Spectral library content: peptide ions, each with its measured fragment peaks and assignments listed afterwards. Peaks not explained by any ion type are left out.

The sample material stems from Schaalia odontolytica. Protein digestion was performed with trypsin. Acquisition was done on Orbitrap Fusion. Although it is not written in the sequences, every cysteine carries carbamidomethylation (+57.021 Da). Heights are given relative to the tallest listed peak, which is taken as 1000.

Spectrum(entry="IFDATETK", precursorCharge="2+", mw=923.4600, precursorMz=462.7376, ions={120.081: (253, "immonium F"), 129.102: (58, "y1-18"), 130.086: (29, "y1-17"), 147.113: (73, "y1"), 173.092: (14, "int. AT"), 187.072: (18, "int. DA"), 213.087: (21, "int. TE-18"), 230.150: (34, "y2-18"), 231.097: (31, "int. TE"), 233.164: (351, "a2"), 235.107: (12, "int. FD-28"), 248.160: (220, "y2"), 261.159: (50, "b2"), 263.103: (34, "int. FD"), 270.108: (41, "int. DAT-18"), 288.118: (40, "int. DAT"), 314.135: (13, "int. TET-18"), 332.144: (23, "int. TET"), 334.140: (21, "int. FDA"), 359.192: (90, "y3-18"), 376.188: (22, "b3"), 377.202: (62, "y3"), 435.186: (22, "int. FDAT"), 460.240: (17, "y4-18"), 478.250: (122, "y4"), 531.277: (44, "y5-18"), 549.287: (177, "y5"), 646.303: (76, "y6-18"), 647.283: (46, "y6-17"), 664.314: (1000, "y6"), 793.372: (97, "y7-18"), 811.383: (962, "y7")})
Certainty: confident, 99%